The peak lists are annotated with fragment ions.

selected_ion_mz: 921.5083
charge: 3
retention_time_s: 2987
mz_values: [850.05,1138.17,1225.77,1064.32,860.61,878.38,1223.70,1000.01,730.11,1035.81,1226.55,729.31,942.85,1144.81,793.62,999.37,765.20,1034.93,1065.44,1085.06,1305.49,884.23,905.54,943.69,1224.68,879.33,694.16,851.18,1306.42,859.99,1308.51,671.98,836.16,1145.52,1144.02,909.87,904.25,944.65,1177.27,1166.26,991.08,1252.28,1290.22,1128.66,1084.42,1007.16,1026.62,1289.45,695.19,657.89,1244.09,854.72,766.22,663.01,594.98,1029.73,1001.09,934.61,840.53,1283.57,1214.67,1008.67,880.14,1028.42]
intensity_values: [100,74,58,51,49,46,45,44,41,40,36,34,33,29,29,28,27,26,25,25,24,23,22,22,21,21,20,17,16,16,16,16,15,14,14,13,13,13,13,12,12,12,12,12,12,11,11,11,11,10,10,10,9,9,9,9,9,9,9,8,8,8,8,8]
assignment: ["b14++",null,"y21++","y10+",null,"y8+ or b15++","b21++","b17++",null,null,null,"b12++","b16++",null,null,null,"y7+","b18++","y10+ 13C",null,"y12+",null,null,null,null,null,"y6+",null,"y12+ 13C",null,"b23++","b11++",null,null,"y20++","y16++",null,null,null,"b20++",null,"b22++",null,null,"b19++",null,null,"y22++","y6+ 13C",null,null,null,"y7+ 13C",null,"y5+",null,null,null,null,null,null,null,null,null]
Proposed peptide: IAKYNQLLRIEDQLGELAVYDGLK
Conf.: very strong
PTMs: none
Formula: C125H204N32O38
Monoisotopic mass: 2761.5014 Da
From protein: Enolase (eno, A0A2T5IN80)
Residues: 401-424

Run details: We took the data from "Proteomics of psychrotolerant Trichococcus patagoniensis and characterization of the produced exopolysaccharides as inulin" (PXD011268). Species of origin: Trichococcus patagoniensis. Proteins were proteolysed with trypsin. Mass spectrometer: LTQ Orbitrap. Fragmentation method: CID. Fragments were measured at unit resolution, so match them within 0.5 m/z.